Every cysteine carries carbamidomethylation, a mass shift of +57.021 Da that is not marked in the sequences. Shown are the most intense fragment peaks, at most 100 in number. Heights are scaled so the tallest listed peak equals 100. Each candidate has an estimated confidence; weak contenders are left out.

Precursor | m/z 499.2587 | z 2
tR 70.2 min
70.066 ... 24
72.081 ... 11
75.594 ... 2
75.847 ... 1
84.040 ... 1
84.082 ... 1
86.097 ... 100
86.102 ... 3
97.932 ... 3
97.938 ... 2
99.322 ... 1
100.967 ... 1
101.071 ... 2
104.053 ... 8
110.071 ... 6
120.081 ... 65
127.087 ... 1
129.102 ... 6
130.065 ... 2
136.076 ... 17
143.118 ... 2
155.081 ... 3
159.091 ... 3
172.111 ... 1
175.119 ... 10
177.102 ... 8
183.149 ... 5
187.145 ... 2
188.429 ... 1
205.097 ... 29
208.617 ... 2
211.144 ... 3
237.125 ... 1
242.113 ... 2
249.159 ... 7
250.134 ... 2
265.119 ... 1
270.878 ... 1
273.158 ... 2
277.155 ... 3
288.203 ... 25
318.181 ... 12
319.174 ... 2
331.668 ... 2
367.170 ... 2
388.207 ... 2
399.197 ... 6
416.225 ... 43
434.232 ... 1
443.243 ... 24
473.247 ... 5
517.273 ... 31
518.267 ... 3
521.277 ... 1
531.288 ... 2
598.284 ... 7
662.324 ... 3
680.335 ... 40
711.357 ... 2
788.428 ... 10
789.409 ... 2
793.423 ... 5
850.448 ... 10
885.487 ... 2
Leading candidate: FGLYTPGSR [firm, 99%]
Mods: none
Molecular formula: C46H68N12O13
Monoisotopic mass: 996.5029 Da
Precursor mass error: -0.0 ppm
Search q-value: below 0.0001
Protein match: coproporphyrinogen oxidase (NEMVEDRAFT_v1g229388, A7S4S5)
Position in protein: 272-280
Species: Nematostella vectensis
Order not shown by the fragments: G7-S8
Peak labels: 70.066 is imm. P, 86.097 is imm. L/I, 120.081 is imm. F, 127.087 is PG-CO internal, 136.076 is imm. Y, 155.081 is PG internal, 175.119 is y1, 177.102 is a2, 205.097 is b2, 208.617 is y4 2+, 237.125 is YT-CO internal, 242.113 is PGS internal, 249.159 is LY-CO internal, 250.134 is y5-H2O 2+, 265.119 is YT internal, 277.155 is LY internal, 318.181 is b3, 319.174 is y3, 331.668 is y6-H2O 2+, 388.207 is y7-H2O 2+, 399.197 is y4-NH3, 416.225 is y4, 517.273 is y5, 662.324 is y6-H2O, 680.335 is y6, 793.423 is y7, 850.448 is y8

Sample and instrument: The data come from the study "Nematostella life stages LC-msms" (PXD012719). Sample origin: Nematostella vectensis. For digestion, trypsin was used. Acquired on Q Exactive with HCD.